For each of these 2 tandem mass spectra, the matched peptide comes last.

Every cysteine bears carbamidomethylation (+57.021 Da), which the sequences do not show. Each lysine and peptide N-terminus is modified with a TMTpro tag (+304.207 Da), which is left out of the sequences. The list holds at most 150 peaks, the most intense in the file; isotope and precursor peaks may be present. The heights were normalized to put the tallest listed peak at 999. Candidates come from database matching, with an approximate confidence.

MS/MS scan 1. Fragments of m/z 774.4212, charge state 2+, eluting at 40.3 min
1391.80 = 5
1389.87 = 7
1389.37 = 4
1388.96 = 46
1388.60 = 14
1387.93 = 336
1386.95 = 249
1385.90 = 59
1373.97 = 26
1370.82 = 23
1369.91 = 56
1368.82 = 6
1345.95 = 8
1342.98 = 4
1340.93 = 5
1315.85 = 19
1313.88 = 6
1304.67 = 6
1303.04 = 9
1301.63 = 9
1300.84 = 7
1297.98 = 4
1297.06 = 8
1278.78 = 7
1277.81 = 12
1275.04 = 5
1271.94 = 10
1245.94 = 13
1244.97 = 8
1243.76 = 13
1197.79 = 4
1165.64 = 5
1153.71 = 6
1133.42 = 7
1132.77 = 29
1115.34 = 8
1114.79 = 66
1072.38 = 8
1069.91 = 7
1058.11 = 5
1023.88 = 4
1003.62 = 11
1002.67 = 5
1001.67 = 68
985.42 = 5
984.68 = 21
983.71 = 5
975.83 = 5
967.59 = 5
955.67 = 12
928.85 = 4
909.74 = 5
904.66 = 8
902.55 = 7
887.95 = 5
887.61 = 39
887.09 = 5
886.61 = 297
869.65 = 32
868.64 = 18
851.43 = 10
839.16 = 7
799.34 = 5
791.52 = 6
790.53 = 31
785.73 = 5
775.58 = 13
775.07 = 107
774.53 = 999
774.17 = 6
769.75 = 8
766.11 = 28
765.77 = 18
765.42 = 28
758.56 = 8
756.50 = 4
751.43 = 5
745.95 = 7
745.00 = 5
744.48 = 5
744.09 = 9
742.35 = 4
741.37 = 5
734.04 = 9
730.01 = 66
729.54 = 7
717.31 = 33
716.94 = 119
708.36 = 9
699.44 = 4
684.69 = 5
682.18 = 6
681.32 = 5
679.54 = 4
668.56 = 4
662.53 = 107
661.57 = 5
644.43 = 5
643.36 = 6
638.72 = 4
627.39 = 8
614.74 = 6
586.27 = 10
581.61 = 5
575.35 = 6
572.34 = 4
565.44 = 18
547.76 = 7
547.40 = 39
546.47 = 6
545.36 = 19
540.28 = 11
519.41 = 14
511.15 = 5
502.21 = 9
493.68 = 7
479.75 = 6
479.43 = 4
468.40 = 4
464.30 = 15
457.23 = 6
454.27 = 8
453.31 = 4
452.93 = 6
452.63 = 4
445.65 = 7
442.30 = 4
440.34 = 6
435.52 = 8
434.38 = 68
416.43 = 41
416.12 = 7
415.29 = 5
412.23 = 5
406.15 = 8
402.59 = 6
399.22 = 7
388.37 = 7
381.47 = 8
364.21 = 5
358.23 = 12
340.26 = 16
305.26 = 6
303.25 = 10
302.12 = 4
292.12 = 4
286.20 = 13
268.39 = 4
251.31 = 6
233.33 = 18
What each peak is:
mz,ion
303.25,y2 +QR
416.43,y3 +I
545.36,y4 +E
758.56,y6 +NV
886.61,y7 +Q
1001.67,y8 +N[Deamidated]
1114.79,y9 +I
434.38,b1 +E
547.40,b2 +I
662.53,b3 +N[Deamidated]
790.53,b4 +Q
904.66,b5 +N
1003.62,b6 +V
1132.77,b7 +E
1245.94,b8 +I
1373.97,b9 +Q
286.20,y2-17
868.64,y7-18
869.65,y7-17
984.68,y8-17
519.41,a2
765.42,prec-18^2
435.52,b1+i
546.47,y4+i
791.52,b4+i
1002.67,y8+i
Top candidate: EIN[Deamidated]QNVEIQR
ID confidence: 99%
Bond coverage: 9 of 9
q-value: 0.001
From protein: Protein bicaudal D homolog 2 (BICD2, Q8TD16)
Stretches of unproven order: none

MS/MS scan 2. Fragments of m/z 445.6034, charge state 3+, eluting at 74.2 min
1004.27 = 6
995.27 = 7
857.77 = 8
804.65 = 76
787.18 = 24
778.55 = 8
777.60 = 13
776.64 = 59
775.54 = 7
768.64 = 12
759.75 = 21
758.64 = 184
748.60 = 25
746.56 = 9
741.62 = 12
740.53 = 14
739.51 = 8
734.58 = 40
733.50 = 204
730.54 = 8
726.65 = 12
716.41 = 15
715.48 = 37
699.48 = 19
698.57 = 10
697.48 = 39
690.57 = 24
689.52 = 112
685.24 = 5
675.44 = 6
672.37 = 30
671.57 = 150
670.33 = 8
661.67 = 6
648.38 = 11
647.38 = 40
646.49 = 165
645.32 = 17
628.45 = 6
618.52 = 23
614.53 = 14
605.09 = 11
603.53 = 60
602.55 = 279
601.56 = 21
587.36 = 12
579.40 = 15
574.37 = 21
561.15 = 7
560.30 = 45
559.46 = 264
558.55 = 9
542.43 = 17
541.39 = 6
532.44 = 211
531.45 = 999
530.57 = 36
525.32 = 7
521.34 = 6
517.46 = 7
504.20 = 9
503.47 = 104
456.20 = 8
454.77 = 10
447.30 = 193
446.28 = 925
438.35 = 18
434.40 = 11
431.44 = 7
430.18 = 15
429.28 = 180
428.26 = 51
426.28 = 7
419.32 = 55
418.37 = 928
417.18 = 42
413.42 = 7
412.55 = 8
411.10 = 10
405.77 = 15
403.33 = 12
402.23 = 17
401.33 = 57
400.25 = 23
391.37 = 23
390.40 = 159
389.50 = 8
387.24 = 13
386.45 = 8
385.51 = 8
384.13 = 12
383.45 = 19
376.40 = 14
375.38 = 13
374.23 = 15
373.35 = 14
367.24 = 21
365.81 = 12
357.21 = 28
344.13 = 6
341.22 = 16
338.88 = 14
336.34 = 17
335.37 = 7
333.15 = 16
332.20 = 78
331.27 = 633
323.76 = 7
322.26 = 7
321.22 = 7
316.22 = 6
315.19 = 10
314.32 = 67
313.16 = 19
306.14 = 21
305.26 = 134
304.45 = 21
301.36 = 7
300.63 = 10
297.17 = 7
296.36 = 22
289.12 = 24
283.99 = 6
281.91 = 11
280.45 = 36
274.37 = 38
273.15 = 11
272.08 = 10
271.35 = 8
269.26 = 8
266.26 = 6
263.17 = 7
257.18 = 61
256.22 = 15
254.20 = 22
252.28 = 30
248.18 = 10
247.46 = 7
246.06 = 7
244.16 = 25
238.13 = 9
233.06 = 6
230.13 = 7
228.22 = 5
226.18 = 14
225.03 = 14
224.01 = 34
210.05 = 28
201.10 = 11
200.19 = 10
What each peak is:
mz,ion
274.37,y2 +VR
331.27,y3 +G
559.46,y5 +IN[Deamidated]
280.45,y5^2
646.49,y6 +S
733.50,y7 +S
367.24,y7^2
804.65,y8 +A
418.37,b1 +L
602.55,b3 +LA
689.52,b4 +S
776.64,b5 +S
314.32,y3-17
429.28,y4-17
715.48,y7-18
671.57,b4-18
758.64,b5-18
390.40,a1
503.47,a2
531.45,b2 or b8^2
419.32,b1+i
430.18,y4-17+i
560.30,y5+i
603.53,b3+i
647.38,y6+i
690.57,b4+i
716.41,y7-18+i
734.58,y7+i
759.75,b5-18+i
777.60,b5+i
Top candidate: LLASSIN[Deamidated]GVR
ID confidence: 98%
Bond coverage: 7 of 9
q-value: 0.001
From protein: E3 ubiquitin-protein ligase TRIM32 (TRIM32, Q13049)
Stretches of unproven order: I6-N7, V9-R10

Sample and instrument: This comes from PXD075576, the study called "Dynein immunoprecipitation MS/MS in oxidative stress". The sample was obtained from Homo sapiens. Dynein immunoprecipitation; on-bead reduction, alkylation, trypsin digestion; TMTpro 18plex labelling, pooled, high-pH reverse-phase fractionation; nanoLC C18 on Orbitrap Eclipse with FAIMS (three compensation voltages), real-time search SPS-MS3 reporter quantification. The protein sample was treated with trypsin for digestion. Instrument: Orbitrap Eclipse (fragmentation by HCD). Fragment masses are of low resolution, good to about 0.5 m/z.